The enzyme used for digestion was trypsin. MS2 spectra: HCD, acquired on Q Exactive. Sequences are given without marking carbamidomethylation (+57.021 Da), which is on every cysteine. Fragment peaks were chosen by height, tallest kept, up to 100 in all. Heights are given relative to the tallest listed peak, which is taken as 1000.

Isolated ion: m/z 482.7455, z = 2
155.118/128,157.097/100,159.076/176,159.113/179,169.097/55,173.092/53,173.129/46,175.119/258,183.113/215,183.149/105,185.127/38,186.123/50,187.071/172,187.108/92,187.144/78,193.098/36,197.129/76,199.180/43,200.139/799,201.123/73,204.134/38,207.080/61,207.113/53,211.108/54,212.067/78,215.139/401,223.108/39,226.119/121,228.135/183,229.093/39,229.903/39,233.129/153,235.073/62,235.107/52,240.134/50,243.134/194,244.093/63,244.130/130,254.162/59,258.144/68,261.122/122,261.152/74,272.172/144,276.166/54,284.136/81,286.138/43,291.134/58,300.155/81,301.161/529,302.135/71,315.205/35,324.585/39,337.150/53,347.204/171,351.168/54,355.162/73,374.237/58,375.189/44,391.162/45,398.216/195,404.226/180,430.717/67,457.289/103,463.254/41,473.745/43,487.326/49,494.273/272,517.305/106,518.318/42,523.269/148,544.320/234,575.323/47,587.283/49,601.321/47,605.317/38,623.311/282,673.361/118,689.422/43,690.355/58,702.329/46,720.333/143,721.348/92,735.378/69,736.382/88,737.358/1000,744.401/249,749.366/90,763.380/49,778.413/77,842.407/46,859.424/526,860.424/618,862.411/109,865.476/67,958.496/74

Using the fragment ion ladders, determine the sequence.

Taking the precursor at m/z 482.7455 with its charge of 2+, we get a neutral mass of 963.476 Da.

We read the y series from the C-terminus, starting from water plus a proton (19.018):
y1 175.119: +156.101 = R
y2 276.166: +101.047 = T
y3 347.204: +71.038 = A
y4 494.273: +147.069 = F
y5 623.311: +129.038 = E
y6 737.358: +114.047 = N
What is left from the last y ion to MH+: 227.13 = possibly A + R, or L/I + N, or Q + V

Result: <gap 227.13>NEFATR, incomplete where a mass is shown.

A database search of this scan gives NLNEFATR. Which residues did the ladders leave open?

NL weighs 227.127, for the gap of 227.13.
Peptide mass: 963.477 Da (calculated).

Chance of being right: 0.99
Peak assignments: y1 (175.12); a2 (200.14); b2-NH3 (211.11); b2 (228.14); y2 (276.17); y3 (347.20); int. NEF (391.16); precursor-H2O^2 (473.75); y4 (494.27); y5 (623.31); y6-NH3 (720.33); y6 (737.36)
Probable co-eluting peptide: IEGVSVDAESGKPR (3+, m/z 481.92): b2 (243.13); y2 (272.17); b3 (300.16); y4 (457.29); y5 (544.32); y6 (673.36); y7 (744.40); y8 (859.42); y9 (958.50)